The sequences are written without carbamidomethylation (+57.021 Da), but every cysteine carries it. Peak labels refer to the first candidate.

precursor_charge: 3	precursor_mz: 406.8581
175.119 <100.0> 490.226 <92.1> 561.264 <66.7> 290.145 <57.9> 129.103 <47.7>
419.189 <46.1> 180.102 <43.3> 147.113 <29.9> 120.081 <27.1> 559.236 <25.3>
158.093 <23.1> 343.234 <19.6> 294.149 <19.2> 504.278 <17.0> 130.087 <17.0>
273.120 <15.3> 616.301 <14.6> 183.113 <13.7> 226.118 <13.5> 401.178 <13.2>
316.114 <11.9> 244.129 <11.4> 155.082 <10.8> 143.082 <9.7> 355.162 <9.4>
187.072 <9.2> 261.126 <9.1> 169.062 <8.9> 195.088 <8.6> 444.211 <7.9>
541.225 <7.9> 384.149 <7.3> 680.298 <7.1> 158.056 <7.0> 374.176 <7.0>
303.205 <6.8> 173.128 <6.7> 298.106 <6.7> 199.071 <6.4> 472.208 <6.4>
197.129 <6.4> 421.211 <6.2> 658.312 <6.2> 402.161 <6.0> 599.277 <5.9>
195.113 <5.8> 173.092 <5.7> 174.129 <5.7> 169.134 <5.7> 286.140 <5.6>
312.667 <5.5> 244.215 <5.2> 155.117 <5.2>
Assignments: 175.119 = y1 +R; 290.145 = y2 +D; 419.189 = y3 +E; 490.226 = y4 +A; 561.264 = y5 +A; 244.129 = b2 +DK; 559.236 = b5 +EGE; 658.312 = b6 +V; 158.093 = y1-NH3; 273.120 = y2-NH3; 402.161 = y3-NH3; 226.118 = b2-H2O; 355.162 = b3-H2O; 541.225 = b5-H2O; 401.178 = p-NH3+++; 143.082 = int. AA; 169.062 = int. EG-H2O; 187.072 = int. EG; 286.140 = int. GEV; 316.114 = int. EGE; 444.211 = int. KEGE
Candidate sequences:
  DKEGEVAAEDR (prob. 99%)
Modified residues: none
Formula: C48H79N15O22
Error: +0.1 ppm
Explained intensity: 58%
Backbone bonds with an ion: 7 of 10
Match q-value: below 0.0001
Protein match: Trigger factor (tig, B4EU52)
Taxon: Proteus mirabilis

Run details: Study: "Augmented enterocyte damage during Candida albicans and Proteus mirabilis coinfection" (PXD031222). Species listed for the study: Candida albicans and Proteus mirabilis HI4320. Sample conditions: strain: HI4320; medium: KBM cell culture medium; treatment: none (unconditioned medium); time: 5 h. The proteins had been digested by trypsin. The peptides were measured on Q Exactive HF.